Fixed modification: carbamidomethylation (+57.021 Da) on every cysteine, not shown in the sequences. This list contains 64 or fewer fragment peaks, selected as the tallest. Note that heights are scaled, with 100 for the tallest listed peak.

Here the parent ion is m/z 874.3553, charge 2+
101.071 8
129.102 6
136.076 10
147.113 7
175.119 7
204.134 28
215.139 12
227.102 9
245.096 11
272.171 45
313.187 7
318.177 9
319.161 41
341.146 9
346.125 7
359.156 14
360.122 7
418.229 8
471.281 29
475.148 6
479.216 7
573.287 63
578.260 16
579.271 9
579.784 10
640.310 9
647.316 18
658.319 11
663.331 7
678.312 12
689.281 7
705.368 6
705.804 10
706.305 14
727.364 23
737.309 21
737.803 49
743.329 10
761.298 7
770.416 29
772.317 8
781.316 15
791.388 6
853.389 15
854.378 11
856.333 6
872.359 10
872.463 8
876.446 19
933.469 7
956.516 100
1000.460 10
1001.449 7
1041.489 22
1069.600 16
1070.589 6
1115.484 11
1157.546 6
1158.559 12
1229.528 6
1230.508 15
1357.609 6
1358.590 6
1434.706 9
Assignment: ADSPM[+15.9949]DDFFQCVN[+0.9840]GK - strong, 90%; or ADSP[+15.9949]MDDFFQCVN[+0.9840]GK - very weak, 5%
The doubt is over which residue is modified.
Calculated monoisotopic mass: 1746.6865 Da
Error: +5.4 ppm
Share of listed intensity explained: 30%
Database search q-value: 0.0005
Protein match: Complement factor I (CFI, P05156)
Residues: 219-233
Annotation (top candidate):
101.071 8 imm Q
129.102 6 y1-H2O
136.076 10 unknown
147.113 7 y1
175.119 7 unknown
204.134 28 y2
215.139 12 unknown
227.102 9 unknown
245.096 11 unknown
272.171 45 unknown
313.187 7 unknown
318.177 9 unknown
319.161 41 y3
341.146 9 unknown
346.125 7 unknown
359.156 14 unknown
360.122 7 internal-PM[+15.9949]D
418.229 8 y4
471.281 29 unknown
475.148 6 internal-PM[+15.9949]DD
479.216 7 unknown
573.287 63 unknown
578.260 16 y5
579.271 9 unknown
579.784 10 unknown
640.310 9 unknown
647.316 18 unknown
658.319 11 unknown
663.331 7 unknown
678.312 12 unknown
689.281 7 y11++
705.368 6 unknown
705.804 10 y12-CH4SO++
706.305 14 y12-CH4SO++ 13C
727.364 23 unknown
737.309 21 unknown
737.803 49 y12++
743.329 10 unknown
761.298 7 unknown
770.416 29 unknown
772.317 8 y13-H2O++
781.316 15 y13++
791.388 6 unknown
853.389 15 y7
854.378 11 unknown
856.333 6 unknown
872.359 10 unknown
872.463 8 unknown
876.446 19 unknown
933.469 7 unknown
956.516 100 unknown
1000.460 10 y8
1001.449 7 unknown
1041.489 22 unknown
1069.600 16 unknown
1070.589 6 unknown
1115.484 11 y9
1157.546 6 unknown
1158.559 12 unknown
1229.528 6 unknown
1230.508 15 y10
1357.609 6 unknown
1358.590 6 unknown
1434.706 9 unknown

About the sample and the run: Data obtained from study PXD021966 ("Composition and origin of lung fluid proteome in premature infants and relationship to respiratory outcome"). The biological material was derived from Homo sapiens. Conditions of this sample: material: tracheal aspirate; clinical group: intubated premature infant with lung injury. Cleavage enzyme: trypsin. Spectra from Q Exactive, fragmentation method HCD.